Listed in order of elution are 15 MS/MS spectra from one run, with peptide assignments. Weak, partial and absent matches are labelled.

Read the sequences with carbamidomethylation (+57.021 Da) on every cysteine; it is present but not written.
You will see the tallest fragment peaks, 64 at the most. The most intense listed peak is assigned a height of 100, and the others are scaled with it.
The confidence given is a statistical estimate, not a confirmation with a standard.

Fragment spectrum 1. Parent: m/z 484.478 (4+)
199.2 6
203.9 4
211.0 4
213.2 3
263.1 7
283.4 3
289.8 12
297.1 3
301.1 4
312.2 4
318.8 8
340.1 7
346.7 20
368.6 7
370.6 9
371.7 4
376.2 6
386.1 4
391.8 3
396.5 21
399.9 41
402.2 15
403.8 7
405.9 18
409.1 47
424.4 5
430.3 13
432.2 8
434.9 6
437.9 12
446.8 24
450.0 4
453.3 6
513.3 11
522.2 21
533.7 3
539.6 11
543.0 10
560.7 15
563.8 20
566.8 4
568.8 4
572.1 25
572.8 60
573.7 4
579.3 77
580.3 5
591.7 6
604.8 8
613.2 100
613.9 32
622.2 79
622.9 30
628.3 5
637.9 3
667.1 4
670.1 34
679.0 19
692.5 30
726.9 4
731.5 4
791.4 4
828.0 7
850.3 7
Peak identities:
301.1: y3-H2O+
346.7: y6++
396.5: y7++
437.9: y8-H2O++
446.8: y8++
513.3: b9-H2O++
522.2: b9++
560.7: y11++
563.8: b10-H2O++
572.8: b10++
579.3: y5+
580.3: y5+ isotope
613.2: b11-H2O++
622.2: b11++
679.0: b12++
692.5: y6+
791.4: y7+
Top candidate: KCHTCQNGGTVILM(ox)DGK (confidence 99%)

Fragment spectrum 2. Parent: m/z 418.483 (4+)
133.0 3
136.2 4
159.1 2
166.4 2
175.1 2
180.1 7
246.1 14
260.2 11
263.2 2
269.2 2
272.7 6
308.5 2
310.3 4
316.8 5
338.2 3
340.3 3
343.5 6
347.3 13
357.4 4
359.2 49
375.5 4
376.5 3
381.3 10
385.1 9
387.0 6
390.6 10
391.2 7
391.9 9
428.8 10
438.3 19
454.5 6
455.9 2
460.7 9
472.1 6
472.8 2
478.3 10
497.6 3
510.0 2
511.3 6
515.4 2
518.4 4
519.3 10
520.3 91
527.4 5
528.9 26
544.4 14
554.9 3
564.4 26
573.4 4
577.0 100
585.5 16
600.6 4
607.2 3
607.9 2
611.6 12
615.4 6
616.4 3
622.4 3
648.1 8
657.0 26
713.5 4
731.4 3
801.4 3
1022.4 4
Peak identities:
175.1: y1+
246.1: y2+
260.2: y4++
347.3: b8+++
359.2: y3+
381.3: y6++
385.1: b9+++
391.2: b6++
438.3: b10+++
455.9: b7++
510.0: y8++
519.3: y4+
520.3: b8++
577.0: b9++
657.0: b10++
713.5: b11++
Top candidate: IVRQRQEELCLAR (confidence 99%)

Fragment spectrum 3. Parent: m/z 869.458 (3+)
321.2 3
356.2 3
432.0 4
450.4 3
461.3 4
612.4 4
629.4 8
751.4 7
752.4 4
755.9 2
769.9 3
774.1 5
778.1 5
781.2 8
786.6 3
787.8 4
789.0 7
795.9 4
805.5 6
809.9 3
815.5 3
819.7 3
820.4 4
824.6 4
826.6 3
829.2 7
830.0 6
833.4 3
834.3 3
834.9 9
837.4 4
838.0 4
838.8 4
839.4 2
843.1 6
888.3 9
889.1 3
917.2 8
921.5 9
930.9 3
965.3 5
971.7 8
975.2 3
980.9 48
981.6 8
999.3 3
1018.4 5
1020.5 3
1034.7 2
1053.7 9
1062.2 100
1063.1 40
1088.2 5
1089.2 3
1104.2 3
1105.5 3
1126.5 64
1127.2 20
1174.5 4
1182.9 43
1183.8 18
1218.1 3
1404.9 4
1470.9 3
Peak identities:
356.2: b3+
629.4: b5-H2O+
781.2: y13++
815.5: b7-NH3+
834.9: b14-H2O++ or b14-NH3++
837.4: y14++
888.3: y15++
921.5: y8+
980.9: y17++
1062.2: y18++
1126.5: y19++
1182.9: y20++
Top candidate: NKLKYGQTIRPICLPCTEGTTR (confidence 99%)

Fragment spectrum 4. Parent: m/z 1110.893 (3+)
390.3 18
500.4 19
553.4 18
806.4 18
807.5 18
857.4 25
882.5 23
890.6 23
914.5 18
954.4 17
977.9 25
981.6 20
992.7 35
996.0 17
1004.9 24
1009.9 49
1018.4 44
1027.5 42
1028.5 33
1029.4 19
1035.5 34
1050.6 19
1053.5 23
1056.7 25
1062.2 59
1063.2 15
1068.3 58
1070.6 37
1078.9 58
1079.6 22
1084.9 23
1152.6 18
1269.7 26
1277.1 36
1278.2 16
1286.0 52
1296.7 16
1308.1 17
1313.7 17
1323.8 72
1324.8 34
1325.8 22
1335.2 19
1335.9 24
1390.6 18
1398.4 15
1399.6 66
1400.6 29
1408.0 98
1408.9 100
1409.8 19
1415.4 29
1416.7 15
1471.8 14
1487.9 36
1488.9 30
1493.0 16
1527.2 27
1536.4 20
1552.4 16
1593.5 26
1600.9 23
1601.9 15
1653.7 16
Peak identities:
390.3: y3+
553.4: y4+
1004.9: b17++
1009.9: y17++
1027.5: y8+
1028.5: y8+ isotope
1068.3: y27+++
1079.6: b19-H2O++
1152.6: b20++
1286.0: y22++
1296.7: b11-NH3+
1308.1: b23++
1313.7: b11+
1323.8: y11+
1324.8: y11+ isotope
1408.0: y24++
1487.9: y25++
1600.9: y13+
1601.9: y13+ isotope
Top candidate: EVKCPFPSRPDNGFVNYPAKPTLYYKDK (confidence 90%)

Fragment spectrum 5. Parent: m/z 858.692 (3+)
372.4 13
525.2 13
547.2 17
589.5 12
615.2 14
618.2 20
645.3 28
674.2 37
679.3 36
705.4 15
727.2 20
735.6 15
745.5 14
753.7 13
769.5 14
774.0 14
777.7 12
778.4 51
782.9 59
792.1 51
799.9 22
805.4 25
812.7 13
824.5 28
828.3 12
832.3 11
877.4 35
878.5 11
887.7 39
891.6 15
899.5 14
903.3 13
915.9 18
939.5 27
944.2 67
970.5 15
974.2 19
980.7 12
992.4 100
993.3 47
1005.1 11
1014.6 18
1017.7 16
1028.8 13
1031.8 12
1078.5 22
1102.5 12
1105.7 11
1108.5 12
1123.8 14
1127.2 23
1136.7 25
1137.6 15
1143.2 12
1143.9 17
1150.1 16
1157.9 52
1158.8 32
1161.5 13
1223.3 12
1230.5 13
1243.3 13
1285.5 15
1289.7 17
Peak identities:
547.2: y4+
618.2: y5+
645.3: y11++
674.2: y12++
679.3: b5+
735.6: b12++
753.7: y13++
778.4: y6+
782.9: b13-H2O++
792.1: b13++
877.4: y7+
878.5: y7+ isotope
939.5: b7+ or y16-H2O++
992.4: y8+
993.3: y8+ isotope
1014.6: b17++
1105.7: y9+
1157.9: y19++
1285.5: b10+
1289.7: y11+
Top candidate: CVCKMPYECGPSLDVCAQDER (confidence 99%)

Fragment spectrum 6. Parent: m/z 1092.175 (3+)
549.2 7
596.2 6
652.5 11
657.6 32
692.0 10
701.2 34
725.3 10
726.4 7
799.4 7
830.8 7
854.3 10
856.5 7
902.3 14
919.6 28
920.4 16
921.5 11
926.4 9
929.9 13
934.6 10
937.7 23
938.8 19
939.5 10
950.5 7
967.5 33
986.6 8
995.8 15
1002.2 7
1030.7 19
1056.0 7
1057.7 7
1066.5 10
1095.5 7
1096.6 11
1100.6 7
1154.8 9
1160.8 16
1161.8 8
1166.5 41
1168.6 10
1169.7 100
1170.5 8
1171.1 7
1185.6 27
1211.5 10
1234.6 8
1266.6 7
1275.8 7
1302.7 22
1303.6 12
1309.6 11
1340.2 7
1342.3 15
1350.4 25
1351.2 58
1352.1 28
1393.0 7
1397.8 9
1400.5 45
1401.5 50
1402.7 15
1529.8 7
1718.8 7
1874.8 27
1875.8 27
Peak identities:
596.2: y4+
701.2: y11++
725.3: y5+
854.3: y6+
934.6: y23+++
937.7: b8+ or b16++
950.5: y7-NH3+
967.5: y7+
986.6: b17++
1095.5: y8+
1154.8: b20++
1166.5: y9+
1169.7: y19++
1211.5: b21++
1266.6: b22-H2O++
1275.8: b22++
1309.6: b11+
1340.2: b23++
1400.5: y11+
1401.5: y23++
1529.8: y12+
1874.8: b16+
1875.8: b16+ isotope
Top candidate: WSAETPHKPQFTFTSEPHAQLEENFCR (confidence 99%)

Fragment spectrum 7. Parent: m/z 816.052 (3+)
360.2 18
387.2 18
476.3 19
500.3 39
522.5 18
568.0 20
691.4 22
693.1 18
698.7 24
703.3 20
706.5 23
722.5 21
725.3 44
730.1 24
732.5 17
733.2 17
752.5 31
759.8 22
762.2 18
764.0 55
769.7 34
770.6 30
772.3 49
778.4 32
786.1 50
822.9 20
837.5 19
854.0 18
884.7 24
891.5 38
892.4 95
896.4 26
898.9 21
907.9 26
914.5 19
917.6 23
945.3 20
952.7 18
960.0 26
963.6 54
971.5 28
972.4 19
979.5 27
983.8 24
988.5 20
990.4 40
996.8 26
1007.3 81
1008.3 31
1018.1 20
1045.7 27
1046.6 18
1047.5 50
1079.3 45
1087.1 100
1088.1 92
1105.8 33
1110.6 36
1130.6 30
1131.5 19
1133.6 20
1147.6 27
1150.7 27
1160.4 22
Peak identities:
725.3: y18+++
732.5: y6+
762.2: b6+
769.7: y13++
891.5: y15++
892.4: y7+
963.6: y8+
971.5: y16++
1007.3: y17++
1133.6: y10+
1150.7: b19++
Top candidate: CLCACPFKFEGIACEISKQK (confidence 99%)

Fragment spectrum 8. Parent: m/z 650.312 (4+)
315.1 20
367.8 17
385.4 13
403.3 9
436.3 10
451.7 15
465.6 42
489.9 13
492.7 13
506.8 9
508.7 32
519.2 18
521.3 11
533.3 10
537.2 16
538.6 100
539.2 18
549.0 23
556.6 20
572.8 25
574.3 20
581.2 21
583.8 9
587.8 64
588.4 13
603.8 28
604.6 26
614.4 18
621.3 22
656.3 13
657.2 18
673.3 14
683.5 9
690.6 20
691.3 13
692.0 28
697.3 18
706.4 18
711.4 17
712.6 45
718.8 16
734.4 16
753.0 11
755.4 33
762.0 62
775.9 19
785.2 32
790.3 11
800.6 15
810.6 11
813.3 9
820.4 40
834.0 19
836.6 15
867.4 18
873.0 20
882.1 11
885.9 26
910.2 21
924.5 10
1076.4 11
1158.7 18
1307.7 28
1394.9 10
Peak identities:
315.1: y3-H2O+
367.8: y7++
436.3: b4-H2O+
506.8: b10++
588.4: b11++
621.3: y6+
711.4: b13++
712.6: y13++
734.4: y7+
753.0: b14-H2O++
762.0: b14++
810.6: b15++
820.4: y15-H2O++
834.0: y23+++
867.4: b16++
1076.4: y10+
Top candidate: VEKPTADAEAYVFTPNMICAGGEK (confidence 90%)

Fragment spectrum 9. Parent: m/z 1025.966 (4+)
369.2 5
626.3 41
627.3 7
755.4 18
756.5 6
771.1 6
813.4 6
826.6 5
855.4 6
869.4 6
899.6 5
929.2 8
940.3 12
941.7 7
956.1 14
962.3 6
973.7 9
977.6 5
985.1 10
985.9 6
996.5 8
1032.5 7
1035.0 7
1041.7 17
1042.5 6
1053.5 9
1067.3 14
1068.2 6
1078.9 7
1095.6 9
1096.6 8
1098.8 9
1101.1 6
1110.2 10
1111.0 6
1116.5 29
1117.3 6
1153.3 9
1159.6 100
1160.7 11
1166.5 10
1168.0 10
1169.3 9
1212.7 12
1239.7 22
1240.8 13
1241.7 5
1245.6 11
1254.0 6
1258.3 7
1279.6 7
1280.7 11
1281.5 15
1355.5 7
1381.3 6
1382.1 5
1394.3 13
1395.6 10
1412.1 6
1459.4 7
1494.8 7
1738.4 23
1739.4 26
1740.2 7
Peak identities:
369.2: y3+
626.3: y5+
627.3: y5+ isotope
755.4: y6+
756.5: y6+ isotope
940.3: b9+
985.1: b18++
1032.5: b19-H2O++
1041.7: b19++
1053.5: b10+
1067.3: y18++
1095.6: y19++
1116.5: b30+++
1166.5: b11+
1168.0: b21++
1239.7: y21++
1279.6: b12+
1281.5: b23++
1412.1: y24++
1738.4: b31++
Top candidate: AHGEDDGEEILLDTQCQGLPRPEPQEACSLEPCPPR (confidence 99%)

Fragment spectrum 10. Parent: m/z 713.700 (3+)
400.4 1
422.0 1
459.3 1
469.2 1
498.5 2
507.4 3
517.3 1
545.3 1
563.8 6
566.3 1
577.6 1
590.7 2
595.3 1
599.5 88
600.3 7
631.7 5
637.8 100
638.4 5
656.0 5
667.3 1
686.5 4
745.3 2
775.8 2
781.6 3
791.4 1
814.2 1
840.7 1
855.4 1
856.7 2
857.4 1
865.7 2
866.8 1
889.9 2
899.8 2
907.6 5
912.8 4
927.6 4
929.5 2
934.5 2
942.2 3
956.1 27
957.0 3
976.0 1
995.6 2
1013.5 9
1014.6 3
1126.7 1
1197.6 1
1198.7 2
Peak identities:
507.4: b9++
563.8: y10++
590.7: b11-H2O++
599.5: y5+
600.3: y5+ isotope
686.5: y6+
1013.5: b9+
1014.6: b9+ isotope
Top candidate: RDLDAITDISPKQSTHGER (confidence 90%)

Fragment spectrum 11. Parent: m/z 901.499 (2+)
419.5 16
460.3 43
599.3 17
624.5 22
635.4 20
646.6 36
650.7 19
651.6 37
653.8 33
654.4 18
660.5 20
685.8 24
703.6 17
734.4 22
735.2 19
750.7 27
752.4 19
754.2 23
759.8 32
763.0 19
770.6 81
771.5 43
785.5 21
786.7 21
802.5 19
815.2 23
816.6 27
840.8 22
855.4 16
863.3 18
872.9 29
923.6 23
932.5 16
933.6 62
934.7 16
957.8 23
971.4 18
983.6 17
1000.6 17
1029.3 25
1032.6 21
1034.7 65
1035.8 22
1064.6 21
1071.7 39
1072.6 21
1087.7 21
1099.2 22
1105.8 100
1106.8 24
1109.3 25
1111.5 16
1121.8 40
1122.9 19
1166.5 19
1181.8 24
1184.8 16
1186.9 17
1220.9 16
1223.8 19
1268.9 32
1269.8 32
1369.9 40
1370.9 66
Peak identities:
770.6: y6+
771.5: y6+ isotope
933.6: y7+
934.7: y7+ isotope
1032.6: b9+
1034.7: y8+
1035.8: y8+ isotope
1087.7: y9-H2O+
1105.8: y9+
1106.8: y9+ isotope
1268.9: y10+
1369.9: y11+
1370.9: b12+
Top candidate: YGLVTYATYPKIWVK (confidence 99%)

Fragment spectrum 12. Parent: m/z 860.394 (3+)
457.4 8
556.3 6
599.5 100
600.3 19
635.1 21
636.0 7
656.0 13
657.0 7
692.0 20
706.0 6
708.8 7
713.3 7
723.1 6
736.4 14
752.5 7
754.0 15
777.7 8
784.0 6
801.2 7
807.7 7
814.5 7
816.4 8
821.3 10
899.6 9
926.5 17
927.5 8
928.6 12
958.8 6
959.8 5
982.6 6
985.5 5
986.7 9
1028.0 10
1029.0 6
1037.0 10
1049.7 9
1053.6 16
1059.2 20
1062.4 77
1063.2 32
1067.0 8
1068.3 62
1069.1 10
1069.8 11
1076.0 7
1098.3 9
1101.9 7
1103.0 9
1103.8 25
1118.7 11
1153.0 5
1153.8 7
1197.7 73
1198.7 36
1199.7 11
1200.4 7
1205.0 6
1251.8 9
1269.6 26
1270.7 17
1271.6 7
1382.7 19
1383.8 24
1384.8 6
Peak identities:
556.3: y4-H2O+
599.5: b12++ or y11++
635.1: b13++
692.0: b15++ or y14++
1028.0: y21++
1062.4: y22-H2O++
1068.3: b11+
1069.1: b11+ isotope
1197.7: y11+
1198.7: y11+ isotope
1382.7: y14+ or b15+
Top candidate: HEDGSLSPTGSEAGGGGEGEPPRDKR (confidence 60%); or something else (confidence 40%)

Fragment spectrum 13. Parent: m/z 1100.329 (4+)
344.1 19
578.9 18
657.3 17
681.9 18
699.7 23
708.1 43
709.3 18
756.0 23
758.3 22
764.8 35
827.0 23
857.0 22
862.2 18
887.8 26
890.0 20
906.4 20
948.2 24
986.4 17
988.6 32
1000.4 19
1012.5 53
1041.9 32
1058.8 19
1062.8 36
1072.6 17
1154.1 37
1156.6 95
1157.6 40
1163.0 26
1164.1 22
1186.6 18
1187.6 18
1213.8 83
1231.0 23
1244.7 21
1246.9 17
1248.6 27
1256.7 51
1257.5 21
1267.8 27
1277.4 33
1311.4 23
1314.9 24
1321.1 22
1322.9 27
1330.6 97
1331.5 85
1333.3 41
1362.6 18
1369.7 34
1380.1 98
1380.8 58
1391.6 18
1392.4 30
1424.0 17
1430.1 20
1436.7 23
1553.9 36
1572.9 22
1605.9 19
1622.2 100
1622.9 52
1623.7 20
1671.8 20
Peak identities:
578.9: y11++
657.3: b6+
708.1: b12++
764.8: b13++
948.2: y17++
988.6: y9+
1062.8: y19++
1156.6: y11+
1157.6: y11+ isotope
1163.0: y21++
1256.7: y23++
1277.4: y34+++
1314.9: y35+++
1330.6: y24++
1380.1: y25++
1391.6: y37+++
1424.0: b24++
1436.7: y26++
1622.2: b28++
1622.9: b14-H2O+ or y29++
Top candidate: ILDDLSPRDQFNLIVFSTEATQWRPSLVPASAENVNKAR (confidence 90%)

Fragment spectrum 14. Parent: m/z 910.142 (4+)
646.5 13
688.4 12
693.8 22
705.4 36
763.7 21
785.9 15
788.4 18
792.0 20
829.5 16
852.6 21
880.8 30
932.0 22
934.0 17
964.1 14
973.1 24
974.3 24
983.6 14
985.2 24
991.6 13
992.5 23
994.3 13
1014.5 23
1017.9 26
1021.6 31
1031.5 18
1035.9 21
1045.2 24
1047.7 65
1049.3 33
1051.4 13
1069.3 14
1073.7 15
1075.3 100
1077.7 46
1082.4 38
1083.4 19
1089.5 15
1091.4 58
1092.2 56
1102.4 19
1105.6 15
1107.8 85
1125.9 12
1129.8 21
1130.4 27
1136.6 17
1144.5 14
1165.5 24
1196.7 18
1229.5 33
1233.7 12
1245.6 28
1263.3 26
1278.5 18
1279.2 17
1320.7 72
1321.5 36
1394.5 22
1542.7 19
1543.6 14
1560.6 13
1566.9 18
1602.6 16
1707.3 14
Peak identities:
688.4: y6-NH3+
705.4: y6+
852.6: y7+
994.3: y17++
1047.7: b18++
1091.4: b19++
1125.9: y19++
1229.5: y10+
Top candidate: TMGYQDFADVVCYTQKADSPMDDFFQCVNGK (confidence 90%)

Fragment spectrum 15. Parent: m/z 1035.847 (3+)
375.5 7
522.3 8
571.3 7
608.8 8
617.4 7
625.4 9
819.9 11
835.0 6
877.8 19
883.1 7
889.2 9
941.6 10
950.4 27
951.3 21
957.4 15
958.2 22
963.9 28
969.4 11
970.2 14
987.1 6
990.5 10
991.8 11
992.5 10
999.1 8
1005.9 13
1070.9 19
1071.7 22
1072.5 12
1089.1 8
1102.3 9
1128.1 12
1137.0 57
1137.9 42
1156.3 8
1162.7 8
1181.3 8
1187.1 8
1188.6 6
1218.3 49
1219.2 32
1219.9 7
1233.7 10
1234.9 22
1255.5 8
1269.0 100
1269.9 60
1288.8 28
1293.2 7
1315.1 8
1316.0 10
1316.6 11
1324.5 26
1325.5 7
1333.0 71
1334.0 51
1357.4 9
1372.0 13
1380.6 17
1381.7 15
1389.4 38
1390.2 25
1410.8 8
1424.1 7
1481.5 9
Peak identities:
375.5: y3+
617.4: y10++
625.4: y5+
819.9: y13++
889.2: y21+++
941.6: y15-H2O++
950.4: y15++
969.4: y23+++
990.5: y8+
1070.9: y17++
1102.3: b18++
1137.0: y18++
1188.6: b10-H2O+
1218.3: y19++
1233.7: y10+
1269.0: y20++
1288.8: b21-H2O++
1333.0: y21++
1389.4: y22++
1424.1: b23++
Top candidate: LSQLQTYMIQFDQYIKDSYDLHDLK (confidence 99%)

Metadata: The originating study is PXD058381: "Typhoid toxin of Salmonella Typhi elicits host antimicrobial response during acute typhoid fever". The sample analysed here came from Homo sapiens. Plasma proteomics of human participants challenged with wild-type toxigenic or toxin-negative Salmonella Typhi, compared with uninfected baseline samples. The study asks which host proteins are released in response to typhoid toxin during bacteraemia. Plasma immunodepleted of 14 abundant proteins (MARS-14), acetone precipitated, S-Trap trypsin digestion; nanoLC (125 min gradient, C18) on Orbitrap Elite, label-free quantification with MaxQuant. Sample conditions: material: blood plasma, immunodepleted of 14 abundant proteins. Protein cleavage by trypsin. Fragment spectra were generated by CID and measured on LTQ Orbitrap Elite. Fragments were measured at unit resolution, so match them within 0.5 m/z.